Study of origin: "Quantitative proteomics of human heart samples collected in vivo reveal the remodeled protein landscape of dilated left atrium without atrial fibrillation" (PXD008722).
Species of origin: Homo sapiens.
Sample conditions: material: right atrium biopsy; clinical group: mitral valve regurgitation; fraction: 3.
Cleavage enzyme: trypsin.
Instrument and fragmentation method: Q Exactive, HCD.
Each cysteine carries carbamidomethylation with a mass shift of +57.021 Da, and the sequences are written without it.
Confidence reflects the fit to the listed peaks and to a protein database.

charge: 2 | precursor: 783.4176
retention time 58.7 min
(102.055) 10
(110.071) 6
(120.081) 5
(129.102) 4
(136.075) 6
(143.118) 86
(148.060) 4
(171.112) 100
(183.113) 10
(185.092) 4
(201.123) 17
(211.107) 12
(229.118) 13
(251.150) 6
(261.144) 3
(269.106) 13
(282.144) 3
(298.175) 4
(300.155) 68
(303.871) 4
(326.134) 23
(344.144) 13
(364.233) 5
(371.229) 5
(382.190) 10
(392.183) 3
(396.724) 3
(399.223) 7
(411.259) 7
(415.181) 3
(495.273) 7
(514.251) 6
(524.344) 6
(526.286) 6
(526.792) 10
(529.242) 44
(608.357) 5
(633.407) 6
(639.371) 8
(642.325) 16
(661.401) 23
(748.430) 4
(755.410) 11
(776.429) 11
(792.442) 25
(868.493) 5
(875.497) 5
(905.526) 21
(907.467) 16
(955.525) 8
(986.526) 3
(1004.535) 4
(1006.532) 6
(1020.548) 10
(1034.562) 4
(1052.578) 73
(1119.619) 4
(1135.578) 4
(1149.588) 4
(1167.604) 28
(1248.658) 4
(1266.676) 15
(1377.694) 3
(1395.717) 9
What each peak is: immonium E at 102.055; immonium H at 110.071; a_2 at 143.118; y_1 at 148.060; b_2 at 171.112; internal SL-H2O at 183.113; internal PS at 185.092; internal SL at 201.123; internal VE-H2O at 211.107; internal VE at 229.118; internal LH at 251.150; y_2 at 261.144; internal HM at 269.106; b_3-H2O at 282.144; internal PSL at 298.175; b_3 at 300.155; internal EVD-H2O at 326.134; internal EVD at 344.144; internal LLH at 364.233; a_4 at 371.229; internal LHM at 382.190; y_3 at 392.183; b_4 at 399.223; internal PSLL at 411.259; internal LLHM at 495.273; b_5 at 514.251; internal PSLLL at 524.344; y_9^2 at 526.792; y_4 at 529.242; y_5 at 642.325; internal PSLLLH at 661.401; y_6 at 755.410; y_7 at 868.493; y_8 at 955.525; y_9-H2O at 1034.562; y_9 at 1052.578; y_10-H2O at 1149.588; y_10 at 1167.604; y_11-H2O at 1248.658; y_11 at 1266.676; y_12-H2O at 1377.694; y_12 at 1395.717
Match: AVEVDPSLLLHMLE
Estimated probability: 99%
Alternative assignments: none
Mods: none; Formula: C70H116N16O22S; Monoisotopic mass: 1564.8171 Da; Error: +2.3 ppm; Share of listed intensity explained: 81%; Observed mass: 1564.821 Da; Order not shown by the fragments: A1-V2